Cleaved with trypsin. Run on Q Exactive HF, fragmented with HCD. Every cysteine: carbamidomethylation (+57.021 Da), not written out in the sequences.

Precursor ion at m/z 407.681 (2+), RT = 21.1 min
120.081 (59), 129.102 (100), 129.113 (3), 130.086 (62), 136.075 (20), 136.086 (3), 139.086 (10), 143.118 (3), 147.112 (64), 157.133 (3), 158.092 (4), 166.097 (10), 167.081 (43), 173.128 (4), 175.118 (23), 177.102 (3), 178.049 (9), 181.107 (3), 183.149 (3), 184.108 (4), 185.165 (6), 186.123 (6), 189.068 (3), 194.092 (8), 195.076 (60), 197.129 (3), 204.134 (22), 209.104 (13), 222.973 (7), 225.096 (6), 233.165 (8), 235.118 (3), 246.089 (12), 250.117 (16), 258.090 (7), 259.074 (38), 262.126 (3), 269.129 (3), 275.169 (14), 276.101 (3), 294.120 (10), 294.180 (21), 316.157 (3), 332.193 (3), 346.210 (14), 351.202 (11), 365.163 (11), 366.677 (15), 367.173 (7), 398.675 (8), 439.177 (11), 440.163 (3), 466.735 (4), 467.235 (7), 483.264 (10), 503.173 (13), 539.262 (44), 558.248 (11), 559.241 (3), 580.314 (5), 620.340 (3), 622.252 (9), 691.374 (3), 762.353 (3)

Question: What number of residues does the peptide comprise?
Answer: 7 amino acid residues.

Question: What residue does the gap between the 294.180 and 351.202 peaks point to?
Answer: Peak-to-peak difference 57.022; matches glycine (G), residue mass 57.021.

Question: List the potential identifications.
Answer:
1) QM(ox)MGGFK, almost certain

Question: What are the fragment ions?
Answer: [(120.08, "immonium F"), (129.10, "y1-H2O"), (130.09, "y1-NH3"), (147.11, "y1"), (246.09, "int MGG"), (258.09, "b2-H2O"), (259.07, "b2-NH3"), (276.10, "b2"), (294.18, "y2"), (351.20, "y3"), (398.68, "p-H2O++"), (503.17, "b5-H2O"), (539.26, "y5")]

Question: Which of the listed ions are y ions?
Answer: y1, y2, y3 and y5.

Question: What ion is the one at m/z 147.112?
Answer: The peak at m/z 147.112 belongs to y1, i.e. the last residue (K), charge 1+.

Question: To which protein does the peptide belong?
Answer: Protein kinase C and casein kinase substrate in neurons protein 2 (Pacsin2, Q9WVE8), residues 123 to 129.

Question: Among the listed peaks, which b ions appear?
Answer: b2.